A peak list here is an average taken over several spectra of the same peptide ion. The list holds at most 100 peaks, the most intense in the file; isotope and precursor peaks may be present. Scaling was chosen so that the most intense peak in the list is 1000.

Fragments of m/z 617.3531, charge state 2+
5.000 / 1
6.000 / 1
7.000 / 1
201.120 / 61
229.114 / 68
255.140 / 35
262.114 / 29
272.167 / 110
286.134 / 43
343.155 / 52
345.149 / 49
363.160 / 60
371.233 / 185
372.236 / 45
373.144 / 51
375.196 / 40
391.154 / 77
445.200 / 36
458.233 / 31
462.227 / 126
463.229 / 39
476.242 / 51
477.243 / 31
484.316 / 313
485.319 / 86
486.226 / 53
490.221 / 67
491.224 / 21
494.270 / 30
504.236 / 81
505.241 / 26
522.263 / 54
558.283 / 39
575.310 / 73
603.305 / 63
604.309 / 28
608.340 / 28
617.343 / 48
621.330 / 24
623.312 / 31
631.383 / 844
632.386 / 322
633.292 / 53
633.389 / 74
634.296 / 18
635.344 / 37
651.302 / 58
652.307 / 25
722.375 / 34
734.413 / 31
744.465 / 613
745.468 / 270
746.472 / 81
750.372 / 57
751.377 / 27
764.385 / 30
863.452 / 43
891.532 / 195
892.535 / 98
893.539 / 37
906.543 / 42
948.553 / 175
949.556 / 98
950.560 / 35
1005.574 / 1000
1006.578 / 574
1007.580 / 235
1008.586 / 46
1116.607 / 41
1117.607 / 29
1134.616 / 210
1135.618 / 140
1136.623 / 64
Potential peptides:
  VEGGFLFIVPR: 0.99
Mods: none
Molecular formula: C60H92N14O14
Monoisotopic mass: 1232.6917 Da
Matched intensity: 88%
Order taken from the database: P10-R11
Assignments: 1005.574 is y9 | 631.383 is y5 | 744.465 is y6 | 1006.578 is y9 M+1 | 632.386 is y5 M+1 | 484.316 is y4 | 745.468 is y6 M+1 | 1007.580 is y9 M+2 | 1134.616 is y10 | 891.532 is y7 | 371.233 is y3 | 948.553 is y8 | 1135.618 is y10 M+1 | 462.227 is a5 | 272.167 is y2 | 892.535 is y7 M+1 | 949.556 is y8 M+1 | 485.319 is y4 M+1 | 746.472 is y6 M+2 | 391.154 is int(EGGF) | 633.389 is y5 M+2 | 575.310 is a6 | 229.114 is b2 | 490.221 is b5 | 1136.623 is y10 M+2 | 603.305 is b6 | 201.120 is a2 | 750.372 is b7 | 343.155 is b4 | 617.343 is precursor++ | 1008.586 is y9 M+3 | 372.236 is y3 M+1 | 286.134 is b3 | 863.452 is b8 | 1116.607 is y10-H2O | 375.196 is int(GGFL) | 463.229 is a5 M+1 | 893.539 is y7 M+2 | 255.140 is y2-NH3 | 950.560 is y8 M+2 | 722.375 is a7 | 1117.607 is y10-H2O M+1 | 262.114 is int(GGF) | 604.309 is b6 M+1 | 608.340 is precursor-H2O++ | 751.377 is b7 M+1 | 491.224 is b5 M+1

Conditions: This sample is of Zea mays origin. The technique used to fragment the peptides was CID.